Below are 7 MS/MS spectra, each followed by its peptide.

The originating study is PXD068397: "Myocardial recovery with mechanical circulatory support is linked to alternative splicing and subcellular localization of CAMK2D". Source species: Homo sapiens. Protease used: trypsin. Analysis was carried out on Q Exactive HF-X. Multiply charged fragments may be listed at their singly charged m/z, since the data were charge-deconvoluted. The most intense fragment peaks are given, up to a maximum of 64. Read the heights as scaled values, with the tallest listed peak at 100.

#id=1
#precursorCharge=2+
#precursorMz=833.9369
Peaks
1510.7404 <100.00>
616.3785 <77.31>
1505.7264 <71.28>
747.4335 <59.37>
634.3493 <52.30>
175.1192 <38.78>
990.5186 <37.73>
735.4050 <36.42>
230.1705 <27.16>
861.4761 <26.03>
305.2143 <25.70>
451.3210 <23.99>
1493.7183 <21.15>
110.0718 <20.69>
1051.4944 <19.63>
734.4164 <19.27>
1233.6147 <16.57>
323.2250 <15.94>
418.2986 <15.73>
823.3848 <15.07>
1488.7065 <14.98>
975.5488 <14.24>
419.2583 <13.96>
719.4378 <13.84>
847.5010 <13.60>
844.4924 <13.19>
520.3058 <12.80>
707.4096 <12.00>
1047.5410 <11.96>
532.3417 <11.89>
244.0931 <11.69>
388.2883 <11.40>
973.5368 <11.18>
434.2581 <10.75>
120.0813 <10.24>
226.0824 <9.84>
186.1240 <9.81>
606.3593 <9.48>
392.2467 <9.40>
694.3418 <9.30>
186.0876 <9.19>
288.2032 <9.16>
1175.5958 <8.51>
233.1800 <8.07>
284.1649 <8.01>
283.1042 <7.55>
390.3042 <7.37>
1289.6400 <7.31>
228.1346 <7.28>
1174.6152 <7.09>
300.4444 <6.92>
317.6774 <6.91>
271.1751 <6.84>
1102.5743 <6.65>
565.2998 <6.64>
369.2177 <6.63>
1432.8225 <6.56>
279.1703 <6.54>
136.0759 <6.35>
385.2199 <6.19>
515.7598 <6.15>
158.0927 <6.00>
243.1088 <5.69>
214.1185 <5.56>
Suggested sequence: [+304.2071]-EMEELDTLNIR (99%)
Precursor error: +1.5 ppm
Backbone bonds with an ion: 7 of 10
Precursor neutral mass: 1665.859 Da
Assigned peaks: 158.0927 (y1-NH3) | 175.1192 (y1) | 271.1751 (y2-NH3) | 288.2032 (y2) | 305.2143 (whole tag) | 385.2199 (y3-NH3) | 434.2581 (b1) | 565.2998 (b2) | 616.3785 (y5) | 694.3418 (b3) | 823.3848 (b4) | 844.4924 (y7) | 973.5368 (y8) | 1051.4944 (b6) | 1102.5743 (y9) | 1233.6147 (y10)

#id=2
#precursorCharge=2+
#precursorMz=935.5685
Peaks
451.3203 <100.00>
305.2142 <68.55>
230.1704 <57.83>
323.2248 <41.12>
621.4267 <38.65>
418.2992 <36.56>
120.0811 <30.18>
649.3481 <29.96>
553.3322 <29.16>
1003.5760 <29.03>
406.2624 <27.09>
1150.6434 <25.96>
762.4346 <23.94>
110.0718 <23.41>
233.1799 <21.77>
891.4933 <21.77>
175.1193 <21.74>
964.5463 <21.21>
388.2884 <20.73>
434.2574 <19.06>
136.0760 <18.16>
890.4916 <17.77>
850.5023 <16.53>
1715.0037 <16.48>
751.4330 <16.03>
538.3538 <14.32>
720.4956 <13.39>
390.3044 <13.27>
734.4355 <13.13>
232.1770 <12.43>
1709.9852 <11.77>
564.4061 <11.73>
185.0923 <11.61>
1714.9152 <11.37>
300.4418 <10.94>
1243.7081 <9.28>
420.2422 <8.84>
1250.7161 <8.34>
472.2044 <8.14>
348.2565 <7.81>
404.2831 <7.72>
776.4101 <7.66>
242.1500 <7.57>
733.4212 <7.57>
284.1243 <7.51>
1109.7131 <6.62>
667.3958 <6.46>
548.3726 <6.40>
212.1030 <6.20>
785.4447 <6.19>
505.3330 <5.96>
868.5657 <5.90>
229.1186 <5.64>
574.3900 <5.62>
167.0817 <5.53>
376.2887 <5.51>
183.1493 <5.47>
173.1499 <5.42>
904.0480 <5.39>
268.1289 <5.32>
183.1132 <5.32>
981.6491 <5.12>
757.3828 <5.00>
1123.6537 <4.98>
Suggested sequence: [+304.2071]-ETNIQLFVGLK[+304.2071] (99%)
Precursor error: +0.2 ppm
Backbone bonds with an ion: 9 of 10
Precursor neutral mass: 1869.122 Da
Assigned peaks: 120.0811 (F immonium) | 305.2142 (whole tag) | 406.2624 (a1) | 434.2574 (b1) | 451.3203 (y1) | 564.4061 (y2) | 621.4267 (y3) | 649.3481 (b3) | 720.4956 (y4) | 734.4355 (a4) | 762.4346 (b4) | 890.4916 (b5) | 1003.5760 (b6) | 1150.6434 (b7)

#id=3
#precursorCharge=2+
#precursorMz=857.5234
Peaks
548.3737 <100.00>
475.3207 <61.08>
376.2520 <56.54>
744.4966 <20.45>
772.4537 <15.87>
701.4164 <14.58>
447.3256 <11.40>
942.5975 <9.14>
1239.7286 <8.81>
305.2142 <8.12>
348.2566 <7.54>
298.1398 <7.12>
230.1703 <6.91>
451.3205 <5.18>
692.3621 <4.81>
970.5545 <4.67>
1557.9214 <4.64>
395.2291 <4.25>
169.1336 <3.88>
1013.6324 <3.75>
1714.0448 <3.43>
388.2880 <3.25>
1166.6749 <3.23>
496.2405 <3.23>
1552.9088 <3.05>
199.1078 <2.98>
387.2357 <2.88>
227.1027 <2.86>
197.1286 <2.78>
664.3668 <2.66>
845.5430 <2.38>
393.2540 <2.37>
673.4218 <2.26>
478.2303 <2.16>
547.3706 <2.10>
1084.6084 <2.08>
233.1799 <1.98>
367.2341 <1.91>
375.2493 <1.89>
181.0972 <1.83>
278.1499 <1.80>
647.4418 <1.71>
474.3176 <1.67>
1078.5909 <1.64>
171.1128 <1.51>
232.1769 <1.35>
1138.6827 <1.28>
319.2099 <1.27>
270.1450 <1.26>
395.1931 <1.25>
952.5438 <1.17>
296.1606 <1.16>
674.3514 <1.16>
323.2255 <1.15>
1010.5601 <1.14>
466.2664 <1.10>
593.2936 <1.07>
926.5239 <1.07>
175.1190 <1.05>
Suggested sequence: [+304.2071]-AVPEAPTPVPK[+304.2071] (99%)
Precursor error: +0.0 ppm
Backbone bonds with an ion: 9 of 10
Precursor neutral mass: 1713.032 Da
Assigned peaks: 169.1336 (int. VP-CO) | 171.1128 (int. PT-CO) | 181.0972 (int. PT-H2O) | 197.1286 (int. VP) | 199.1078 (int. PT) | 227.1027 (int. PE) | 270.1450 (int. APT) | 278.1499 (int. PTP-H2O) | 296.1606 (int. PTP) | 298.1398 (int. PEA) | 305.2142 (whole tag) | 348.2566 (a1) | 376.2520 (b1) | 395.1931 (int. PEAP) | 395.2291 (int. PTPV) | 447.3256 (a2) | 451.3205 (y1) | 475.3207 (b2) | 496.2405 (int. PEAPT) | 548.3737 (y2) | 593.2936 (int. PEAPTP) | 647.4418 (y3) | 673.4218 (a4) | 701.4164 (b4) | 744.4966 (y4) | 772.4537 (b5) | 845.5430 (y5) | 942.5975 (y6) | 952.5438 (b7-H2O) | 970.5545 (b7) | 1013.6324 (y7) | 1138.6827 (a9) | 1166.6749 (b9) | 1239.7286 (y9) | 1714.0448 (precursor)

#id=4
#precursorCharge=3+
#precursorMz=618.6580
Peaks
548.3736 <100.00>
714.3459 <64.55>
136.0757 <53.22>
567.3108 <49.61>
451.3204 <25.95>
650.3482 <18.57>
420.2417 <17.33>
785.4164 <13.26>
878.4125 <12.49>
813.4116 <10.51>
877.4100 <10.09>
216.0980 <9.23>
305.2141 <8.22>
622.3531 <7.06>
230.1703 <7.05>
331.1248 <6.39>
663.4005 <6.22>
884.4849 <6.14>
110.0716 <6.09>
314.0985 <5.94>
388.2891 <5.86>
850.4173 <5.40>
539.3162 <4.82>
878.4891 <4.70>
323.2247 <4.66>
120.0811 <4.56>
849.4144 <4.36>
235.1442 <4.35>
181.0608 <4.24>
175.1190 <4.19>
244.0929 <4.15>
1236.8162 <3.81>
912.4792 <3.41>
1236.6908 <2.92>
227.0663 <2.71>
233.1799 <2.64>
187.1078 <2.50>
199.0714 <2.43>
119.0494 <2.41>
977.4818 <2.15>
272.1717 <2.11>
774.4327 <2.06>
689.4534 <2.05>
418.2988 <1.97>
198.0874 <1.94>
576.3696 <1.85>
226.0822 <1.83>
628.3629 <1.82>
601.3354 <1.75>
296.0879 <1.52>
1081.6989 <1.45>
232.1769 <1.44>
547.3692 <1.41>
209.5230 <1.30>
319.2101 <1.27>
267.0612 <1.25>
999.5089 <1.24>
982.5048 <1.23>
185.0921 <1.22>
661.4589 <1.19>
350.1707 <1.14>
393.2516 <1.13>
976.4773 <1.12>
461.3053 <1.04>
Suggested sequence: [+304.2071]-DFM[+15.9949]YVSQDPK[+304.2071] (99%)
Precursor error: -0.2 ppm
Backbone bonds with an ion: 8 of 9
Precursor neutral mass: 1852.952 Da
Assigned peaks: 120.0811 (F immonium) | 136.0757 (Y immonium) | 187.1078 (int. VS) | 198.0874 (int. SQ-H2O) | 216.0980 (int. SQ) | 244.0929 (int. QD) | 305.2141 (whole tag) | 331.1248 (int. SQD) | 350.1707 (int. YVS) | 420.2417 (b1) | 451.3204 (y1) | 539.3162 (a2) | 548.3736 (y2) | 567.3108 (b2) | 650.3482 (b3-CH4SO) | 663.4005 (y3) | 714.3459 (b3) | 774.4327 (y4-NH3) | 813.4116 (b4-CH4SO) | 849.4144 (a4) | 877.4100 (b4) | 878.4891 (y5) | 912.4792 (b5-CH4SO) | 976.4773 (b5) | 999.5089 (b6-CH4SO)

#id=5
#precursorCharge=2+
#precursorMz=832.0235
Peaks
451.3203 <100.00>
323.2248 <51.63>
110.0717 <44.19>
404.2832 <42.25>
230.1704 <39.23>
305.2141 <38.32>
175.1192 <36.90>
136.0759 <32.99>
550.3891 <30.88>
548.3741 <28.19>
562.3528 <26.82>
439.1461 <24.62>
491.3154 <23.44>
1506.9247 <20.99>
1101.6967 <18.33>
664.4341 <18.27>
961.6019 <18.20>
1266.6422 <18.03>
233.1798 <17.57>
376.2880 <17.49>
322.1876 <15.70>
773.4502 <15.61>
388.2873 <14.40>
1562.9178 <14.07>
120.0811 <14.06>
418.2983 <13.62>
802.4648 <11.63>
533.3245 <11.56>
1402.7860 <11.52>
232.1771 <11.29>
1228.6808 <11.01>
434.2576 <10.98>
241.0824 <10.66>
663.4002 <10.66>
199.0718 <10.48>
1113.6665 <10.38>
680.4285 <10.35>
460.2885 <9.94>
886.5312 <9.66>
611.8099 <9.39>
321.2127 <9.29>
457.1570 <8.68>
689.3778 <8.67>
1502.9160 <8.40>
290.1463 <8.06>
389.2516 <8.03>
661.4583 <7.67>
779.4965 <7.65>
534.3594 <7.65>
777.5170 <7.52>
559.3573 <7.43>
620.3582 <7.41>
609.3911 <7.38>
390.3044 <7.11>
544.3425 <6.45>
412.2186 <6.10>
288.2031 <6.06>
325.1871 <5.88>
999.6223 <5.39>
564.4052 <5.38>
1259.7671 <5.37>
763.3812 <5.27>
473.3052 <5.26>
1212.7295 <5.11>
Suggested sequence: [+304.2071]-VSAPNLLNVK[+304.2071] (99%)
Precursor error: -0.1 ppm
Backbone bonds with an ion: 8 of 9
Precursor neutral mass: 1662.032 Da
Assigned peaks: 305.2141 (whole tag) | 325.1871 (int. PNL) | 376.2880 (a1) | 404.2832 (b1) | 451.3203 (y1) | 473.3052 (b2-H2O) | 491.3154 (b2) | 534.3594 (a3) | 544.3425 (b3-H2O) | 550.3891 (y2) | 562.3528 (b3) | 664.4341 (y3) | 773.4502 (b5) | 777.5170 (y4) | 886.5312 (b6) | 999.6223 (b7) | 1101.6967 (y7) | 1113.6665 (b8) | 1212.7295 (b9) | 1259.7671 (y9)

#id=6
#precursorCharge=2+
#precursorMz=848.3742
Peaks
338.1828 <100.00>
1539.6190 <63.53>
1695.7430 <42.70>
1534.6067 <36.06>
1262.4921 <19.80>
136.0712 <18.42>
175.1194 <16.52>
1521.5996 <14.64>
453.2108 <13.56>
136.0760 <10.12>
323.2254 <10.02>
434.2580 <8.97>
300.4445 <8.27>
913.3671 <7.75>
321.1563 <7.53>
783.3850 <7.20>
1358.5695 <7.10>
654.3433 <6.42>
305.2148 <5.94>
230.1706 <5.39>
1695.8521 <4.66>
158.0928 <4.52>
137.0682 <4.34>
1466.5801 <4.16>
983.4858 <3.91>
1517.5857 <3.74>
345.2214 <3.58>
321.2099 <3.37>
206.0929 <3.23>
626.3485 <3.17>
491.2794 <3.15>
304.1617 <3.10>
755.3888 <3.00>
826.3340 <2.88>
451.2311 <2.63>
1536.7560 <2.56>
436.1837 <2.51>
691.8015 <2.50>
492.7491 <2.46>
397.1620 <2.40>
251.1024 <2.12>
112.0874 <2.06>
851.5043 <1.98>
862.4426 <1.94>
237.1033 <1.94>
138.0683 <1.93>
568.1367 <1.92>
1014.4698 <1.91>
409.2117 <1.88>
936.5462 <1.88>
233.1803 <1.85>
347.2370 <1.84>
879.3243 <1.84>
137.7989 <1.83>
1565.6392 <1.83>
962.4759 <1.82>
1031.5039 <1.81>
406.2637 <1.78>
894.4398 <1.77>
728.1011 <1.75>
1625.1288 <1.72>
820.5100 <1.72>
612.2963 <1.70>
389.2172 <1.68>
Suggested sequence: [+304.2071]-EGYESSGNDDYR (99%)
Precursor error: -0.4 ppm
Backbone bonds with an ion: 9 of 11
Precursor neutral mass: 1694.734 Da
Assigned peaks: 112.0874 (R-NH3 immonium) | 136.0760 (Y immonium) | 158.0928 (y1-NH3) | 175.1194 (y1) | 305.2148 (whole tag) | 321.1563 (y2-NH3) | 338.1828 (y2) | 406.2637 (a1) | 434.2580 (b1) | 436.1837 (y3-NH3) | 453.2108 (y3) | 491.2794 (b2) | 626.3485 (a3) | 654.3433 (b3) | 755.3888 (a4) | 783.3850 (b4) | 826.3340 (y7) | 913.3671 (y8) | 1014.4698 (b7) | 1262.4921 (y11) | 1358.5695 (b10) | 1695.7430 (precursor)

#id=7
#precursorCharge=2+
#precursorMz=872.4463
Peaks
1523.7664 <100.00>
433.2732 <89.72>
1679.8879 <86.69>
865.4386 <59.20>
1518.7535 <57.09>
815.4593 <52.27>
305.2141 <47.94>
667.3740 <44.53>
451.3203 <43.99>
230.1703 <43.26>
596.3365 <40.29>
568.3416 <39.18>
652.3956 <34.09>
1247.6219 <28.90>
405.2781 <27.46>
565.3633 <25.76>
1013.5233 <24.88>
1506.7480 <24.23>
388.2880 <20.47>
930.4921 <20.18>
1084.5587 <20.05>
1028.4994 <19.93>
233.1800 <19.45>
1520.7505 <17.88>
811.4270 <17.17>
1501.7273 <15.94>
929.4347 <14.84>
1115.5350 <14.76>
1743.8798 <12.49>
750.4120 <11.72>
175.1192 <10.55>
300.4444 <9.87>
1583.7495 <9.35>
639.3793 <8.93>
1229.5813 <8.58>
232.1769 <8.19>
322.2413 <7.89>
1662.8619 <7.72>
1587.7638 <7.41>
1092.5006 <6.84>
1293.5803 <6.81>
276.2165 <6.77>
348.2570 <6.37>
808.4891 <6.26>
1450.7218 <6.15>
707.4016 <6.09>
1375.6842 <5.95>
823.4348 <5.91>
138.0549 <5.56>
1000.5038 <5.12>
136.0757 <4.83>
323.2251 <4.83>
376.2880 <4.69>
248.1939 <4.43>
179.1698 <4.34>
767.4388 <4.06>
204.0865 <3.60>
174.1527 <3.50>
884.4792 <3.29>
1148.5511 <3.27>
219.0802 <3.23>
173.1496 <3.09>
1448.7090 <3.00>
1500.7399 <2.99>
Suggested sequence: [+304.2071]-QYAM[+15.9949]DYSNK[+304.2071] (99%)
Precursor error: -0.8 ppm
Backbone bonds with an ion: 8 of 8
Precursor neutral mass: 1742.878 Da
Assigned peaks: 136.0757 (Y immonium) | 305.2141 (whole tag) | 405.2781 (a1) | 433.2732 (b1) | 451.3203 (y1) | 565.3633 (y2) | 568.3416 (a2) | 596.3365 (b2) | 639.3793 (a3) | 652.3956 (y3) | 667.3740 (b3) | 750.4120 (b4-CH4SO) | 815.4593 (y4) | 865.4386 (b5-CH4SO) | 929.4347 (b5) | 930.4921 (y5) | 1013.5233 (y6-CH4SO) | 1028.4994 (b6-CH4SO) | 1084.5587 (y7-CH4SO) | 1092.5006 (b6) | 1115.5350 (b7-CH4SO) | 1148.5511 (y7) | 1229.5813 (b8-CH4SO) | 1247.6219 (y8-CH4SO) | 1293.5803 (b8) | 1743.8798 (precursor)